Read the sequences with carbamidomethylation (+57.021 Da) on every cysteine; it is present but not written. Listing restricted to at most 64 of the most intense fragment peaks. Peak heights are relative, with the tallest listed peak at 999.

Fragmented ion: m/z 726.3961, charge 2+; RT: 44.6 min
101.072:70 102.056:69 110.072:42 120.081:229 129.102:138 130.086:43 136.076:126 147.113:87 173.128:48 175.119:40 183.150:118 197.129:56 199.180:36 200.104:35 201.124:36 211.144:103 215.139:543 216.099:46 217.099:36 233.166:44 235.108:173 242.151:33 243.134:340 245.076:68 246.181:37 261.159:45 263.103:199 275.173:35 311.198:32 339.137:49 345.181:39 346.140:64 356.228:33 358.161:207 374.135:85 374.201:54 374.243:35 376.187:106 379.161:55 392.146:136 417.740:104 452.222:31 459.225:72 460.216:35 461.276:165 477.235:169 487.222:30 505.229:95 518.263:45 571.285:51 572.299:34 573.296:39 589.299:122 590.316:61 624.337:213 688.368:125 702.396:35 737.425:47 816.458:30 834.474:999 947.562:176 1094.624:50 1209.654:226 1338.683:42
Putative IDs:
1. IEDFLPIYSQVK	99%
Mods: none; Theoretical neutral mass: 1450.7708 Da; Error: +4.7 ppm; Intensity explained: 85%; Cleavages seen: 11 of 11; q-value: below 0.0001; Source protein: Myosin light chain alkali (A0A9E7YV02); Position in protein: 64-75; Order not fixed by the main ion series: none
Identified fragments:
mz,ion
834.474,y7
215.139,a2
243.134,b2
120.081,Imm-F
1209.654,y10
624.337,y5
358.161,b3
263.103,int DF
947.562,y8
235.108,int DF-CO
477.235,a4
461.276,y4
129.102,y1-H2O
392.146,int EDF
136.076,Imm-Y
688.368,int PIYSQV
589.299,int PIYSQ
183.150,int LP-CO
376.187,int DFL
417.740,y7++
211.144,int LP
505.229,b4
147.113,y1
374.135,int EDF-H2O
101.072,Imm-Q
102.056,Imm-E
245.076,int ED
379.161,int YSQ
1094.624,y9
737.425,y6
216.099,int SQ
261.159,int FL
233.166,int FL-CO
130.086,y1-NH3
1338.683,y11
246.181,y2
374.243,y3
356.228,y3-H2O
487.222,b4-H2O
816.458,y7-H2O

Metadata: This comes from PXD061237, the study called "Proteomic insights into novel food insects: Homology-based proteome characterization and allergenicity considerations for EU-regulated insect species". Conditions of this sample: material: dried whole insect powder. Proteins were digested with trypsin. Mass spectrometer used: Q Exactive HF.